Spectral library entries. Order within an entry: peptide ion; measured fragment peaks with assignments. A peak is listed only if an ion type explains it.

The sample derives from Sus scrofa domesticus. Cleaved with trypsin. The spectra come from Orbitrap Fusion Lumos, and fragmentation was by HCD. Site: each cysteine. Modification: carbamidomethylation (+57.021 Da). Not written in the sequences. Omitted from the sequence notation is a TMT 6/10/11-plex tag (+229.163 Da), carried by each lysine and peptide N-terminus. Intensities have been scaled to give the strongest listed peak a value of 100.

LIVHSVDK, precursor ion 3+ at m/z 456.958
110.071	72	Imm-H
225.098	3	int(HS)
230.170	100	cleaved tag
237.134	2	int(VH)
315.259	19	a1
343.254	71	b1
346.736	6	b4^2
376.275	46	y1
381.247	5	b5-H2O^2
390.252	3	b5^2
398.729	3	y5-H2O^2
428.343	15	a2
473.291	3	y2-H2O
491.302	28	y2
527.411	10	a3
555.406	67	b3
590.370	12	y3
659.392	2	y4-H2O
677.402	20	y4
692.464	2	b4
796.451	2	y5-H2O
Estimated probability: 99%